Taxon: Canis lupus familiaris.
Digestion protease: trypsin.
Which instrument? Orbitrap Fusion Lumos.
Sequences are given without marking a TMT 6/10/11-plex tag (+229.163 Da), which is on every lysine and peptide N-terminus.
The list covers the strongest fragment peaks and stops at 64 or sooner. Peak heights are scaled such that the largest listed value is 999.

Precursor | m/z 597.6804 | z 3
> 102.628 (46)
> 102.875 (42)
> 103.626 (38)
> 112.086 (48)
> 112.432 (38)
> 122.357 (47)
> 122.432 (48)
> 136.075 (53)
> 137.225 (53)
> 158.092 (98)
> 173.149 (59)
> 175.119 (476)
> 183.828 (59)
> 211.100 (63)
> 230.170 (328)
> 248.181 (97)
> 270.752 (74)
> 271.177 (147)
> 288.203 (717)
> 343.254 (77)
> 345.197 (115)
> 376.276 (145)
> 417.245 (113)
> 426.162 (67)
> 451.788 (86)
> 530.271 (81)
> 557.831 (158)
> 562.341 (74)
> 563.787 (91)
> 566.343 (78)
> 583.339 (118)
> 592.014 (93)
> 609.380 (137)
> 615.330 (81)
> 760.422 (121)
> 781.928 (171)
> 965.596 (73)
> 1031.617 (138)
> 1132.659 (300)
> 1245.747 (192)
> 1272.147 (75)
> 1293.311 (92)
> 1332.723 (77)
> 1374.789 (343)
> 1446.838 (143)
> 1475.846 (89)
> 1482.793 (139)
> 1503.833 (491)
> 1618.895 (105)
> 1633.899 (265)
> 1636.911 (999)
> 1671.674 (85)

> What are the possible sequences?
  DSLKETIEELR (99%)

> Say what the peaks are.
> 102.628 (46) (none)
> 102.875 (42) (none)
> 103.626 (38) (none)
> 112.086 (48) (imm R-NH3)
> 112.432 (38) (none)
> 122.357 (47) (none)
> 122.432 (48) (none)
> 136.075 (53) (none)
> 137.225 (53) (none)
> 158.092 (98) (y1-NH3)
> 173.149 (59) (none)
> 175.119 (476) (y1)
> 183.828 (59) (none)
> 211.100 (63) (none)
> 230.170 (328) (tag ion)
> 248.181 (97) (none)
> 270.752 (74) (none)
> 271.177 (147) (y2-NH3)
> 288.203 (717) (y2)
> 343.254 (77) (none)
> 345.197 (115) (b1)
> 376.276 (145) (none)
> 417.245 (113) (y3)
> 426.162 (67) (none)
> 451.788 (86) (b4++)
> 530.271 (81) (none)
> 557.831 (158) (b6-H2O++)
> 562.341 (74) (none)
> 563.787 (91) (none)
> 566.343 (78) (none)
> 583.339 (118) (none)
> 592.014 (93) (none)
> 609.380 (137) (none)
> 615.330 (81) (none)
> 760.422 (121) (y6)
> 781.928 (171) (none)
> 965.596 (73) (none)
> 1031.617 (138) (b5)
> 1132.659 (300) (b6)
> 1245.747 (192) (b7)
> 1272.147 (75) (none)
> 1293.311 (92) (none)
> 1332.723 (77) (none)
> 1374.789 (343) (b8)
> 1446.838 (143) (y10)
> 1475.846 (89) (none)
> 1482.793 (139) (none)
> 1503.833 (491) (b9)
> 1618.895 (105) (none)
> 1633.899 (265) (none)
> 1636.911 (999) (none)
> 1671.674 (85) (none)

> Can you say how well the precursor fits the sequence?
Theoretical m/z = 597.6803, thus error = +0.1 ppm.